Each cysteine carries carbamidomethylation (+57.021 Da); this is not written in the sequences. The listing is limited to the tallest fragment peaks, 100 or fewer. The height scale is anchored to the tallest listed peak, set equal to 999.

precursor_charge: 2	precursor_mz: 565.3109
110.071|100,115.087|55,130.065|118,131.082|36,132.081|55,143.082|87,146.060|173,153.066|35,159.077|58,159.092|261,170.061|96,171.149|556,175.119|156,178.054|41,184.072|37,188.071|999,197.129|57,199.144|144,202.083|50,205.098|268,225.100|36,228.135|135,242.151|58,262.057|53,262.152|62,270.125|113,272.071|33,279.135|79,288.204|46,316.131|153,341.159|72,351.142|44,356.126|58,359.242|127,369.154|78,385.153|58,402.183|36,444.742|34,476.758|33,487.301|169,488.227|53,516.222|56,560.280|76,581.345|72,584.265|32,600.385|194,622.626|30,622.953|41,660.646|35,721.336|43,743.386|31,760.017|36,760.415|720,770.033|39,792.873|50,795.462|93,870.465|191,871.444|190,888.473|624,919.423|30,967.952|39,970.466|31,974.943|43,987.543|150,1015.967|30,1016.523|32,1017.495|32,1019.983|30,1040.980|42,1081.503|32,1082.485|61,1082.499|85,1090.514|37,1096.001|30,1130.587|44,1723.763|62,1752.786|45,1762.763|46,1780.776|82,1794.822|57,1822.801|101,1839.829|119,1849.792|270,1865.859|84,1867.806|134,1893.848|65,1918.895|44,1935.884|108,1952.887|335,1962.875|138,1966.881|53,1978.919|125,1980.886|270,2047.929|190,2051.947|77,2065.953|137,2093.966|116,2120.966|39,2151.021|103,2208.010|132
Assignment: AAVQCLQALR (high)
Elemental formula: C47H84N16O14S; Theoretical neutral mass: 1128.6074 Da; Error: -0.1 ppm; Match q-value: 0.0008; Measured neutral mass: 1128.607 Da; Residues whose order the peaks leave open: none
Ions assigned: 175.12 [y1+], 288.20 [y2+], 359.24 [y3+], 487.30 [y4+], 600.39 [y5+], 760.42 [y6+], 888.47 [y7+], 444.74 [y7++], 987.54 [y8+], 143.08 [b2+], 242.15 [b3+], 743.39 [y6-NH3+], 871.44 [y7-NH3+], 115.09 [a2+], 402.18 [int(QCL)]

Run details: The sample under study is from Mus musculus. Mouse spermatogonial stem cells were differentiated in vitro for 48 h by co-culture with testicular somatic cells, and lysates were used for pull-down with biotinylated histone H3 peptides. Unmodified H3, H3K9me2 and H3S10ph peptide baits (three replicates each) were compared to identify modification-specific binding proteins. Conditions of this sample: strain: EGFP-SSC cell line; material: spermatogonial stem cell lysate; treatment: H3K9me2 peptide bait; time: 48 h differentiation co-culture; extract: biotin-streptavidin peptide pull-down, on-bead digest. The proteins underwent trypsin digestion. For these measurements the instrument was Orbitrap Fusion Lumos. These are deconvoluted peaks, so an ion of higher charge, the precursor included, can appear at its 1+ m/z.